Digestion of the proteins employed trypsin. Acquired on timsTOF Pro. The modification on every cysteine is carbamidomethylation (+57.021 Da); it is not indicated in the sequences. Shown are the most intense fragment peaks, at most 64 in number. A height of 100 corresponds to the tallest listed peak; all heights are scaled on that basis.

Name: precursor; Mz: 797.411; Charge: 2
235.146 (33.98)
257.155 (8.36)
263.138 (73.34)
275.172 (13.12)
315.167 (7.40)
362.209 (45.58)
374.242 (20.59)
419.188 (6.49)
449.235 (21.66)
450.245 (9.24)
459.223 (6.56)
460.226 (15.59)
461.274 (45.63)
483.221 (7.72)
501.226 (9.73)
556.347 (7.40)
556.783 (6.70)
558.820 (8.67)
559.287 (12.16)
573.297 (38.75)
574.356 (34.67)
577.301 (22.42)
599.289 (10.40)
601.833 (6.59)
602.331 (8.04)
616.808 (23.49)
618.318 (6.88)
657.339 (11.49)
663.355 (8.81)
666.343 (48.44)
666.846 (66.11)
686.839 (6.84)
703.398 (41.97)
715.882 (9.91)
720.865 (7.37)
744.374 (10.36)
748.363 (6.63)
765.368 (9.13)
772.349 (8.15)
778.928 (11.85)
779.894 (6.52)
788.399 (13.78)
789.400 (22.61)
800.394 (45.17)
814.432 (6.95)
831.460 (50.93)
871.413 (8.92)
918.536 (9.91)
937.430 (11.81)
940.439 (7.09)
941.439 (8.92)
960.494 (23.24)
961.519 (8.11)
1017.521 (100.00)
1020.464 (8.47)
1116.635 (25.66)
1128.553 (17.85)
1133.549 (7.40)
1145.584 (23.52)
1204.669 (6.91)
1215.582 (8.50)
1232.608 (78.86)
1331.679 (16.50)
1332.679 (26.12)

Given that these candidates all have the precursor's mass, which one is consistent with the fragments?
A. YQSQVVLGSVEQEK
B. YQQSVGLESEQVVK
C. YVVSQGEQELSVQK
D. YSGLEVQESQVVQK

Option C.

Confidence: 99%
Peak assignments:
235.146: a2
263.138: b2
275.172: y2
315.167: VSQ internal
362.209: b3
374.242: y3
449.235: b4
461.274: y4
556.347: y5-18
559.287: b5-18
573.297: y10^2+
574.356: y5
577.301: b5
616.808: y11^2+
657.339: y12-18^2+
666.343: y12^2+
666.846: y12^2+ iso1
703.398: y6
715.882: y13^2+
788.399: p-18^2+
814.432: y7-17
831.460: y7
960.494: y8
1017.521: y9
1020.464: b9
1128.553: y10-17
1133.549: b10
1145.584: y10
1215.582: y11-17
1232.608: y11
1331.679: y12
1332.679: y12 iso1